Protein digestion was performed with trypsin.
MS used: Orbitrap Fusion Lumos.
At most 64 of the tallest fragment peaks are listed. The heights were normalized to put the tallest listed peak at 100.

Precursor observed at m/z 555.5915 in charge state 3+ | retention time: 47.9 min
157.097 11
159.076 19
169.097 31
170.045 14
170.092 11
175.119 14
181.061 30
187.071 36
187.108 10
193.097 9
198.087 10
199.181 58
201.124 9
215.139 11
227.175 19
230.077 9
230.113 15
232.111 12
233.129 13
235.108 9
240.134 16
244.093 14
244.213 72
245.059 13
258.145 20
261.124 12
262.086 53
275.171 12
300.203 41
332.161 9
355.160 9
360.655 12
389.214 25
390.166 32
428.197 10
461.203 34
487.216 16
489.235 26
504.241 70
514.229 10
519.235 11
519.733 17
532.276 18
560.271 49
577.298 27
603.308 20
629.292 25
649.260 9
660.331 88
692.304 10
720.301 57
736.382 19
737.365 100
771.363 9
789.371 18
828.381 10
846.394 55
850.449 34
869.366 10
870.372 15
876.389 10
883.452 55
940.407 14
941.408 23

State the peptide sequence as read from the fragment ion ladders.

Precursor: m/z 555.5915; charge: 3+; neutral mass: 1663.753 Da.

Stepping through the y ions from the C-terminus, beginning from water plus a proton (19.018):
y2 275.171: +256.153 = a gap that could be K + Q
y3 389.214: +114.043 = N
y4 504.241: +115.027 = D
y5 603.308: +99.067 = V
y6 660.331: +57.023 = G
y7 789.371: +129.040 = E
y8 846.394: +57.023 = G
Final y -> MH+: 818.37 = a gap, not read here

b ladder from the N-terminus, baseline proton = 1.007:
b2 169.097: +168.090 = a gap that could be A + P
b3 332.161: +163.064 = Y
b4 461.203: +129.042 = E
b5 560.271: +99.068 = V
b6 720.301: +160.030 = C(+57.02)
b 876.389: +156.088 = a gap that could be R, or G + V

Across the two ladders, b 720.301 to the complement of y 846.394: 99.07 = V

These singly charged ions give only part of the sequence: [168.090 Da]YEVC[Carbamidomethyl]VGEGVDN[256.153 Da].

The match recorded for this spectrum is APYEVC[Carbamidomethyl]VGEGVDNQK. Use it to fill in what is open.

Gap 168.090 -> AP (168.090)
Gap 256.153 -> QK (256.154)
Peptide mass: 1663.751 Da (calculated).

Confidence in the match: almost certain
Ions assigned:
169.10	b2
244.09	int(GEG)
258.15	y2-NH3
275.17	y2
332.16	b3
389.21	y3
390.17	int(PYE)
461.20	b4
487.22	y4-NH3
489.24	int(PYEV)
504.24	y4
532.28	a5
560.27	b5
603.31	y5
649.26	int(PYEVC[Carbamidomethyl])
660.33	y6
692.30	a6
720.30	b6
771.36	y7-H2O
789.37	y7
828.38	y8-H2O
846.39	y8
876.39	b8